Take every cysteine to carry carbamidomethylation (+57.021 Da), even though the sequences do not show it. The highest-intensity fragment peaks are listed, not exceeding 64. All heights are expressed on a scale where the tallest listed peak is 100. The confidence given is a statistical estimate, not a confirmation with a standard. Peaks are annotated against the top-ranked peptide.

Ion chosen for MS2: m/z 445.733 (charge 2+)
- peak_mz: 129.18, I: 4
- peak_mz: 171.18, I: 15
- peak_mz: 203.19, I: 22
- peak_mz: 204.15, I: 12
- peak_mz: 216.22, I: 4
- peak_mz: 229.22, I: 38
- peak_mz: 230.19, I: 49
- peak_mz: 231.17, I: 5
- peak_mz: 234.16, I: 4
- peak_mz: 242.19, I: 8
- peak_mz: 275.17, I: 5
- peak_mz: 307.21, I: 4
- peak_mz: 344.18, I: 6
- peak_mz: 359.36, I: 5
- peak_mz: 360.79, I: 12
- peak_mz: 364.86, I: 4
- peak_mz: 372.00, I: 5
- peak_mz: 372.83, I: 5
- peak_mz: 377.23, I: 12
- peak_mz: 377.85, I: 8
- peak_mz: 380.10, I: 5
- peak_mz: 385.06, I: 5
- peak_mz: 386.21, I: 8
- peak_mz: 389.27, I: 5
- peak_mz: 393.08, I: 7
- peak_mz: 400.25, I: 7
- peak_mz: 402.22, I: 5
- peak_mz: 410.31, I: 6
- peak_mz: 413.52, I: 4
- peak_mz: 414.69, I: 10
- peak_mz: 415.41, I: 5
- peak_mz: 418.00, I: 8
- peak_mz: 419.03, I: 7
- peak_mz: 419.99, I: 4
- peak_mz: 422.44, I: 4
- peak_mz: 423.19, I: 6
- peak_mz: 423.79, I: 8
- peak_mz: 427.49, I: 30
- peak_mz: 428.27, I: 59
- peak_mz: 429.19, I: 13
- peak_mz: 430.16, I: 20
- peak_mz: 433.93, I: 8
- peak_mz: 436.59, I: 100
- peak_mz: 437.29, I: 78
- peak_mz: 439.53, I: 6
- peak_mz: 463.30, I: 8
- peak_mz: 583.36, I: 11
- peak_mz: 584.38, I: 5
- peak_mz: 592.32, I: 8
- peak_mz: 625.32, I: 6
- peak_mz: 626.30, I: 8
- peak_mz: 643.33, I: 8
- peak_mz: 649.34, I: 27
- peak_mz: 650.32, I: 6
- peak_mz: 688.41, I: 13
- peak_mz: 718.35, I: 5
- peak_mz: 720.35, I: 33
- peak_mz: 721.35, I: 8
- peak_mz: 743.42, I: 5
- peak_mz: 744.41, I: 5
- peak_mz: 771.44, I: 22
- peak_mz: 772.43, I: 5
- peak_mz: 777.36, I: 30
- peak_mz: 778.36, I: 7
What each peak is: 463.30 = y4 | 592.32 = y5 +E | 649.34 = y6 +G | 720.35 = y7 +A | 360.79 = y7^2 | 777.36 = y8 +G | 171.18 = b2 +LG | 242.19 = b3 +A | 428.27 = b5 +GE | 643.33 = b7 +NT | 771.44 = b8 +K | 230.19 = y2-H2O | 410.31 = b5-H2O | 625.32 = b7-H2O | 626.30 = b7-NH3 | 400.25 = a5 | 743.42 = a8 | 436.59 = p-H2O^2 | 429.19 = b5 13C | 650.32 = y6 13C | 721.35 = y7 13C | 772.43 = b8 13C | 778.36 = y8 13C
Sequence: LGAGENTKT
Confidence: very high
Modifications: none; Elemental formula: C36H63N11O15; Calculated mass: 889.4505 Da; Matched intensity: 52%; From protein: Plasma protease C1 inhibitor (SERPING1, P05155); Residues: 183-191; Precursor neutral mass: 889.451 Da; Stretches of unproven order: N6-T7

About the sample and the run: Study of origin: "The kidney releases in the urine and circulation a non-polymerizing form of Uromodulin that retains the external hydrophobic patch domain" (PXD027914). The sample was taken from Homo sapiens. Sample conditions: method: Orbitrap Fusion Lumos, chymotrypsin digest, CID. Proteins were digested with chymotrypsin. These are CID spectra. MS2 resolution: low (0.5 m/z tolerance).